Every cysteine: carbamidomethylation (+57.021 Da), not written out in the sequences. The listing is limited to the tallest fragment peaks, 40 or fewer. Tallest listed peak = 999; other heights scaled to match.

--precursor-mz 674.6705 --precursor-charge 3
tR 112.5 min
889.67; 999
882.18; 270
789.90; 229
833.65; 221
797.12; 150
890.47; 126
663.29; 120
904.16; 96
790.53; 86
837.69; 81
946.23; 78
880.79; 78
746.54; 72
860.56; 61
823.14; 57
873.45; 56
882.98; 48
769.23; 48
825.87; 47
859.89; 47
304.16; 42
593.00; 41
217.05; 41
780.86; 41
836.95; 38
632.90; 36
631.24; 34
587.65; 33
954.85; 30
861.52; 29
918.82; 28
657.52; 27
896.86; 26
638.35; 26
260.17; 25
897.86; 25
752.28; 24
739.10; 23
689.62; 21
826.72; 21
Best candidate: MIGQTNLFDDVLKQDER
Posterior probability: 99%
Also possible: -
Mods: none; Calculated monoisotopic mass: 2020.9888 Da; Cleavages seen: 7 of 16; Residues whose order the peaks leave open: G3-Q4, F8-D15, E16-R17
Peak annotations: 304.16 y2 | 632.90 y10++ | 689.62 y11++ | 746.54 y12++ | 797.12 y13++ | 889.67 y15++ | 946.23 y16++ | 859.89 b15++ | 217.05 a2

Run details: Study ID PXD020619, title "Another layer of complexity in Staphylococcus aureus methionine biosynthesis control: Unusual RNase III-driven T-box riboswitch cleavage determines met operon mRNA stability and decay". The sample material stems from Staphylococcus aureus subsp. aureus str. Newman. Enzymatic digestion was performed using trypsin. Peptide fragmentation: CID. Fragment m/z values are accurate only to about 0.5.